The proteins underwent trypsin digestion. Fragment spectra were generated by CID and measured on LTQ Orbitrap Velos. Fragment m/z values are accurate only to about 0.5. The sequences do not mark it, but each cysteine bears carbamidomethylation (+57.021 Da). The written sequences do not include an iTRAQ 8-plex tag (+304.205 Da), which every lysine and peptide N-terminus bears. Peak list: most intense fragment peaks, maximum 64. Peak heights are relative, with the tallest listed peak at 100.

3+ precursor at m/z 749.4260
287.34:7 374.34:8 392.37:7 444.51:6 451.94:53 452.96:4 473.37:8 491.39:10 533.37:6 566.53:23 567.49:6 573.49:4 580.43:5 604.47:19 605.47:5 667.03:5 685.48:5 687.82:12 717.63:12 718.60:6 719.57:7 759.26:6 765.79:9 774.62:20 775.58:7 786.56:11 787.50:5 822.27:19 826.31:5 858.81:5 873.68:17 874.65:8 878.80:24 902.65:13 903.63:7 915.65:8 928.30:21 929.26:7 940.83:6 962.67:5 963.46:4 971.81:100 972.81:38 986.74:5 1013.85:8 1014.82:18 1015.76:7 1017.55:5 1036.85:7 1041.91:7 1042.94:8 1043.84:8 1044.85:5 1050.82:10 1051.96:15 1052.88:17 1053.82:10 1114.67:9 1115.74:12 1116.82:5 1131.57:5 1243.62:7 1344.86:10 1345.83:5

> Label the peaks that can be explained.
y7^2+	451.94
y16^2+	878.80
y10^2+	566.53
y17^2+	928.30
b5	774.62
y15^2+	822.27
b3	604.47
b6	873.68
y7	902.65
y12^2+	687.82
b8	1115.74
b4	717.63
y6-NH3	786.56
b11	1344.86
b2	491.39
y14^2+	765.79
y10-NH3	1114.67
b2-H2O	473.37
b6 iso1	874.65
b17^2+	1036.85
b1	392.37
y4^2+	287.34
b5 iso1	775.58
y7 iso1	903.63
b4 iso1	718.60
y3	444.51
b11 iso1	1345.83
b7	986.74
y10	1131.57
y5-NH3	685.48
b3 iso1	605.47
b8 iso1	1116.82
y6-NH3 iso1	787.50
y8	1017.55
y4	573.49

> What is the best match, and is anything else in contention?
SVIIGVIEGGDVTEERLR
Confidence: 99%